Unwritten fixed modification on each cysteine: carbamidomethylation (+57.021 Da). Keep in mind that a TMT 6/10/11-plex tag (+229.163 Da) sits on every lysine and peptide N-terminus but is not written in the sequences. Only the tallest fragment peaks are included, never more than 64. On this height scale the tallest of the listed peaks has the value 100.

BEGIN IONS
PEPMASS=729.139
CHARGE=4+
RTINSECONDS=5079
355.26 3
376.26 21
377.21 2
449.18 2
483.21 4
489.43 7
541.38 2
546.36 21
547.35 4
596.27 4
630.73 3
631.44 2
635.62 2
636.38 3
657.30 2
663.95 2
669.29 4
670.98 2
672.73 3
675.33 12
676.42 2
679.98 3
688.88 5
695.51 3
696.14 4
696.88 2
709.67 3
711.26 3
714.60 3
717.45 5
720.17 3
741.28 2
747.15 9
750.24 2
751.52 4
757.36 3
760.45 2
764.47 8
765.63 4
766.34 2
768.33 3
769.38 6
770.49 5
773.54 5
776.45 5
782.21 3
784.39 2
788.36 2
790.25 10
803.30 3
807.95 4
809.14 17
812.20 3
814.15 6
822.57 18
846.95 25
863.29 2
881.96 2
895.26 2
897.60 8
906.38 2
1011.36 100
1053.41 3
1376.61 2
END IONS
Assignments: 376.26: y1, 489.43: y2, 546.36: y3, 675.33: y4, 788.36: y5, 769.38: y13++, 541.38: b3, 669.29: b4, 768.33: b5, 1376.61: b10, 822.57: b13++, 751.52: b5-NH3, 1053.41: b8-H3PO4, 773.54: b13-H3PO4++, 377.21: y1 isotope, 547.35: y3 isotope, 676.42: y4 isotope
Likeliest peptide: TPIQVESS(ph)PQPGLPAGEQLEGLK [0.75]; else TPIQVES(ph)SPQPGLPAGEQLEGLK [0.20]
These differ only in where the modification sits.

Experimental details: The sample was obtained from Homo sapiens. Experimental condition: strain: HEK293T; material: cells; extract: phosphopeptide enrichment (Fe-NTA); fraction: 6. Proteins were subjected to digestion with trypsin. Setup: Orbitrap Fusion Lumos, CID. Fragment tolerance: 0.5 m/z.